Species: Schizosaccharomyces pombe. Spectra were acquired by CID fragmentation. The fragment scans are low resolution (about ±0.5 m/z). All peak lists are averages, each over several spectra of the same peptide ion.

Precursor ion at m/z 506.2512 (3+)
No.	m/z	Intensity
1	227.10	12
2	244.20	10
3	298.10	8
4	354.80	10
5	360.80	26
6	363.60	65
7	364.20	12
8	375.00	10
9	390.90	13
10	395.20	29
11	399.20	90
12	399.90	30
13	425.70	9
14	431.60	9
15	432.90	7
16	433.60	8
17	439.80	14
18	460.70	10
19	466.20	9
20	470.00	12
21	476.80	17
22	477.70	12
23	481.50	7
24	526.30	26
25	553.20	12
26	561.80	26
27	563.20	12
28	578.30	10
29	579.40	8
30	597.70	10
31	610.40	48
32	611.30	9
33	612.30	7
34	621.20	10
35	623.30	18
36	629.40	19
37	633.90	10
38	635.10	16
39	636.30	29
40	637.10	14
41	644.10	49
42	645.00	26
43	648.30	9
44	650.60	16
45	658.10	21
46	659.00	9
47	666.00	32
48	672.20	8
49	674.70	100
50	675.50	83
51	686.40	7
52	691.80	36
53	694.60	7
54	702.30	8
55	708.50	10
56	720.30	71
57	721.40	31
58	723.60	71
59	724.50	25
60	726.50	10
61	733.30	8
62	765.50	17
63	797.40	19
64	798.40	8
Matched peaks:
m/z 298.10: b(3)
m/z 360.80: y(6)++
m/z 395.20: y(3)
m/z 399.20: b(7)++
m/z 526.30: b(5)
m/z 561.80: b(10)++
m/z 610.40: y(10)++
m/z 623.30: y(5)
m/z 674.70: y(11)++
m/z 702.30: y(6)-H2O
m/z 720.30: y(6)
m/z 721.40: y(6) isotope
m/z 723.60: y(12)++
m/z 797.40: b(7)
m/z 798.40: b(7) isotope
Leading candidate: APENNRDPIDFTK, 0.99
Modifications: none | Molecular formula: C65H101N19O23 | Matched intensity: 41% | Species: Schizosaccharomyces pombe